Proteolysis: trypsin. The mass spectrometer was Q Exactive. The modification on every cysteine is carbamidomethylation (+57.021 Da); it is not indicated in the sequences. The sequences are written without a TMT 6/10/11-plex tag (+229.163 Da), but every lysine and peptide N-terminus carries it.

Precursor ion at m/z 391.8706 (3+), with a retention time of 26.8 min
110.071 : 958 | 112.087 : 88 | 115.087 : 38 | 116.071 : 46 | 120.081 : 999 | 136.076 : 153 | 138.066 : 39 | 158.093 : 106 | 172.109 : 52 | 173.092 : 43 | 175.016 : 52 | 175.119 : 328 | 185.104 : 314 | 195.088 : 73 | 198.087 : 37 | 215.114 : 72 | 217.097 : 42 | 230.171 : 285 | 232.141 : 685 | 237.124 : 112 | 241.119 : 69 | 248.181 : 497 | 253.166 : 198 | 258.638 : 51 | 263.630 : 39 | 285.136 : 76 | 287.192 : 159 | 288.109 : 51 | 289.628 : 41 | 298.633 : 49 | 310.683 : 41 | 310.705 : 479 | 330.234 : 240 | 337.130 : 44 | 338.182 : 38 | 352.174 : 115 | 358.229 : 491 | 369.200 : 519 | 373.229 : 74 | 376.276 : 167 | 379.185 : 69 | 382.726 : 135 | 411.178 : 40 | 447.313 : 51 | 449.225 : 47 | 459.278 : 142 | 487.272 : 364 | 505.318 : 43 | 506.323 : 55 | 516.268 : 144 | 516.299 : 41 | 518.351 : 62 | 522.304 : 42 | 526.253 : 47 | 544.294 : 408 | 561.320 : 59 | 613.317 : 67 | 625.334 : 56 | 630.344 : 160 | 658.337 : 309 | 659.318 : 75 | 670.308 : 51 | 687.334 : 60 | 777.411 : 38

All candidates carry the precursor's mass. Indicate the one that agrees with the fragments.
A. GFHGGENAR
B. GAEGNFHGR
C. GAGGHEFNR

Chosen: B (GAEGNFHGR). Ion matches (b and y): 2 for A, 12 for B and 3 for C.

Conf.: confident
Ion assignments: H immonium (110.071) | R-NH3 immonium (112.087) | F immonium (120.081) | y1-NH3 (158.093) | y1 (175.119) | y3²⁺ (185.104) | HG internal (195.088) | y2-NH3 (215.114) | intact tag (230.171) | y2 (232.141) | y4²⁺ (258.638) | FH internal (285.136) | b1 (287.192) | a2 (330.234) | y3-NH3 (352.174) | b2 (358.229) | y3 (369.200) | a3 (459.278) | b3 (487.272) | y4 (516.268) | a4 (516.299) | b4 (544.294) | a5 (630.344) | b5 (658.337) | y6-NH3 (670.308) | y6 (687.334)